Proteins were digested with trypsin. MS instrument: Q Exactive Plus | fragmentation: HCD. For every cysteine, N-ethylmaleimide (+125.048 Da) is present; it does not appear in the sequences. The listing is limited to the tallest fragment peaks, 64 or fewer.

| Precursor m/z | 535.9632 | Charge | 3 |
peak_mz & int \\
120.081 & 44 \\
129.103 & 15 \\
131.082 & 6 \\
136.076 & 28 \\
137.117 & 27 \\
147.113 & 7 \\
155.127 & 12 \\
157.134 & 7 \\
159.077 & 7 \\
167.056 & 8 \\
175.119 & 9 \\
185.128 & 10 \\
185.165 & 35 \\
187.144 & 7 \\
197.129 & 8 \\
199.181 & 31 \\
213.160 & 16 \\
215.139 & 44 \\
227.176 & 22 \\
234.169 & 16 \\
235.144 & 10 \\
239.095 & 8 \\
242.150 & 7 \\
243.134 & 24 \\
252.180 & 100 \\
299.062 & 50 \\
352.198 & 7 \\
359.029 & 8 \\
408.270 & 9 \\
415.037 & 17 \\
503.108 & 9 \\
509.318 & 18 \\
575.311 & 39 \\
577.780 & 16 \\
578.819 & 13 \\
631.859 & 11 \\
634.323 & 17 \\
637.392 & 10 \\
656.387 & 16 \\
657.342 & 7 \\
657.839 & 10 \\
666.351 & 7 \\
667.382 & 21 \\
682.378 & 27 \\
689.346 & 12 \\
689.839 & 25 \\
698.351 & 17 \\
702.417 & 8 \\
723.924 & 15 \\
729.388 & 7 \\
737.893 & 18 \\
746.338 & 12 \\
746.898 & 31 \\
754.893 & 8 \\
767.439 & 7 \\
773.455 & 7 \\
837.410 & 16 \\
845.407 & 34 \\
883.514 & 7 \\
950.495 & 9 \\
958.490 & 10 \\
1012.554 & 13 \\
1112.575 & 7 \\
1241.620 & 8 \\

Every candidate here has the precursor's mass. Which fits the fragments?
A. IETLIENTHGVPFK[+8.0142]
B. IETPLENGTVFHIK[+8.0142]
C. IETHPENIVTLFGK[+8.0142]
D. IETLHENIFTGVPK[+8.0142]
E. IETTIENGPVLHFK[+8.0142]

D; IETLHENIFTGVPK[+8.0142]. A count of matched b and y ions gives 6 for A, 5 for B, 5 for C, 14 for D and 5 for E.

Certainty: very strong
Assignments: y1 (155.127) | y2 (252.180) | y4 (408.270) | y5 (509.318) | y6 (656.387) | y8 (883.514) | y9 (1012.554) | y10²⁺ (575.311) | y11²⁺ (631.859) | y12²⁺ (682.378) | y13²⁺ (746.898) | b2 (243.134) | b7 (837.410) | b8 (950.495) | y1-H2O (137.117) | y2-H2O (234.169) | y13-H2O²⁺ (737.893) | a2 (215.139) | int. TG-CO (131.082) | int. TG (159.077) | int. VP (197.129) | int. TLH (352.198) | imm(F) (120.081)